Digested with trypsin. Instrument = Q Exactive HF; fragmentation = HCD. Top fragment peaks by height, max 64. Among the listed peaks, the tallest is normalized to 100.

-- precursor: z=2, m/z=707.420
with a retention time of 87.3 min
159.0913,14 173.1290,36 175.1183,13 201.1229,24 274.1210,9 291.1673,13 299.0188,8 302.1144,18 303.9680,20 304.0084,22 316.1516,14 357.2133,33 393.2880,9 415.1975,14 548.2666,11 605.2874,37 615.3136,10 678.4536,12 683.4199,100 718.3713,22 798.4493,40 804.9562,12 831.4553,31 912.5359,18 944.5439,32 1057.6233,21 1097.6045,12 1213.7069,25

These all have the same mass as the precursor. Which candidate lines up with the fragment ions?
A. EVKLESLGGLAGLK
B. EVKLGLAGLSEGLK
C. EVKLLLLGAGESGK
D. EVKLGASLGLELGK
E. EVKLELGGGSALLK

C, namely EVKLLLLGAGESGK.

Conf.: confident, 99%
Fragment annotation: 201.1229 = a_2, 291.1673 = y_3, 357.2133 = b_3, 548.2666 = y_6, 605.2874 = y_7, 678.4536 = b_6-H2O, 718.3713 = y_8, 831.4553 = y_9, 944.5439 = y_10, 1057.6233 = y_11